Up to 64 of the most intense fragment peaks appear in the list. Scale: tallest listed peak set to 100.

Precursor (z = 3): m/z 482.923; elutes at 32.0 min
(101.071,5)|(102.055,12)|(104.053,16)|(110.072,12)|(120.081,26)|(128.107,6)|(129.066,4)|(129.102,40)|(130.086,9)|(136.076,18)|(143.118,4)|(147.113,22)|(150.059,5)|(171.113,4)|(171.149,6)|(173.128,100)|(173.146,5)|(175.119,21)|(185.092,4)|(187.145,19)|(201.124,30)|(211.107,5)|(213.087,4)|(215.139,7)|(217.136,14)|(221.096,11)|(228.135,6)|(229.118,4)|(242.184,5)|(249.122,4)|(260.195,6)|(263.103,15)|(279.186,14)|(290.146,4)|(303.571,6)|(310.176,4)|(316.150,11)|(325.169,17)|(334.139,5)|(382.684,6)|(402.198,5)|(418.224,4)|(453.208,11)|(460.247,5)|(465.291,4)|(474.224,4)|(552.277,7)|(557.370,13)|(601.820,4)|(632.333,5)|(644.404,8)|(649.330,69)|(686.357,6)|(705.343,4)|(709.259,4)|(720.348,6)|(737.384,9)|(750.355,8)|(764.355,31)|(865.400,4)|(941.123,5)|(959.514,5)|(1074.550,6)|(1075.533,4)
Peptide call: MLKDGEESPTVLK
Certainty: near certain
Could also be: none in contention
Mods: none
Share of listed intensity explained: 23%
Bond coverage: 7 of 12
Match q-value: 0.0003
From protein: Solute carrier family 22 (Organic cation/carnitine transporter), member 5 (SLC22A5, Q2KJE9)
Location: 541-553
Neutral mass: 1445.747 Da
Peak identities: y1-H2O at 129.102 | y1 at 147.113 | immonium M at 104.053 | a2 at 217.136 | y5++ at 279.186 | y5 at 557.370 | immonium E at 102.055 | y1-NH3 at 130.086 | y6 at 644.404 | y10 at 1074.550 | y2 at 260.195 | y9 at 959.514 | y11++ at 601.820

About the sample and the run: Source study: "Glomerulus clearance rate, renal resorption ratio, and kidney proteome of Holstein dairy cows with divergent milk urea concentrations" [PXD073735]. The origin of the sample is Bos taurus. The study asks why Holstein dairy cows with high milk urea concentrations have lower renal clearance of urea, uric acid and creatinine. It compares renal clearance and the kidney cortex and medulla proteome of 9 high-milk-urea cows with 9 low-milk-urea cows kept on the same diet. Sample conditions: strain: German Holstein; material: kidney cortex and medulla; medium: total mixed ration, 15% crude protein. Cleavage enzyme: trypsin. MS used: Q Exactive HF.